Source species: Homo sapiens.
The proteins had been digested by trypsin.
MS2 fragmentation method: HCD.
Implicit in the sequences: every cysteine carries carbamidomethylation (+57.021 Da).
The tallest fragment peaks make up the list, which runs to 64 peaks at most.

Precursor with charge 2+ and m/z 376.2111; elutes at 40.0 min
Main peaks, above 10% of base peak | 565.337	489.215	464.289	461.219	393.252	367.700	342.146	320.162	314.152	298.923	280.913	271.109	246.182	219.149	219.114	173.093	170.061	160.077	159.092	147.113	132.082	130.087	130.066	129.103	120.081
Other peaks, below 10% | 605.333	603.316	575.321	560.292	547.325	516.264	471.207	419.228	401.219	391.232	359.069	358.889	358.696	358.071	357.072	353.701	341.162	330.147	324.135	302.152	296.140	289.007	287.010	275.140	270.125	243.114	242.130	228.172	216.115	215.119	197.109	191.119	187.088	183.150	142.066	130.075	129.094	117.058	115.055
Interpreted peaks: Imm-F = 120.08, y1-H2O = 129.10, y1-NH3 = 130.09, y1 = 147.11, Imm-W = 159.09, y2-H2O = 228.17, y2 = 246.18, b2-H2O = 270.13, int TAF-H2O = 302.15, int TAF = 320.16, b3-H2O = 341.16, p-NH3(2+) = 367.70, y3 = 393.25, int TAFV = 419.23, y4 = 464.29, y5-H2O = 547.33, y5 = 565.34
Proposed peptide: WTAFVK (99%)
PTMs: none; Molecular formula: C38H54N8O8; Cleavages seen: 5 of 5; Protein match: Leucine-rich repeat neuronal protein 3 (LRRN3, Q9H3W5); Position in protein: 554-559; Organism: Homo sapiens; Precursor neutral mass: 750.408 Da